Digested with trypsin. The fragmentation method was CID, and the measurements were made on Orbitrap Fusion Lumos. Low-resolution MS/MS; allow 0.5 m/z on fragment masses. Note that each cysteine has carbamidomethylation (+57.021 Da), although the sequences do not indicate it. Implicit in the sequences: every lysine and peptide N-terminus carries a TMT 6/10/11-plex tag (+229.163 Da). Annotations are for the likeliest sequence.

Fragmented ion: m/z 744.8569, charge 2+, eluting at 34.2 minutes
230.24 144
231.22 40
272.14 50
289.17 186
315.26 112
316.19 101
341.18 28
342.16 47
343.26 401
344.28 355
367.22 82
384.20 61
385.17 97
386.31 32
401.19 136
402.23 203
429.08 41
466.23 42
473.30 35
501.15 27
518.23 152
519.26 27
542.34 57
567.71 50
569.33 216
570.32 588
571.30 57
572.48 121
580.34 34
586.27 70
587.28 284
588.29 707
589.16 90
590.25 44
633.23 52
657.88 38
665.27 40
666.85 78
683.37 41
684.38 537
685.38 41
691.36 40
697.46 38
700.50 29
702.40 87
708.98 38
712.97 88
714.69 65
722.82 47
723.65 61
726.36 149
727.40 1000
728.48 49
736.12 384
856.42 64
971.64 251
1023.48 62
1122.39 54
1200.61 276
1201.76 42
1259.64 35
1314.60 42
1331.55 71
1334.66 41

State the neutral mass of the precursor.
The value is 1487.699 Da, the product of (m/z − 1.00728) and 2.

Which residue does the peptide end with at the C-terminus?
R, arginine.

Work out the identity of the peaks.
y(2) 289.17; y(4) 518.23; y(5) 633.23; y(8) 1023.48; y(9) 1122.39; b(1) 367.22; b(2) 466.23; b(3) 580.34; b(4) 727.40; b(5) 856.42; b(6) 971.64; b(8) 1200.61; b(9) 1314.60; y(2)-NH3 272.14; y(4)-NH3 501.15; p-H2O^2 736.12; y(4) M+1 519.26; b(4) M+1 728.48; b(8) M+1 1201.76

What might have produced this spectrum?
HVNFEDNDNR (confidence 0.99)

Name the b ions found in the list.
b1, b2, b3, b4, b5, b6, b8 and b9.

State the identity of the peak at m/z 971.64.
For m/z 971.64, the assignment is b(6): the first 6 residues (HVNFED), charge 1+.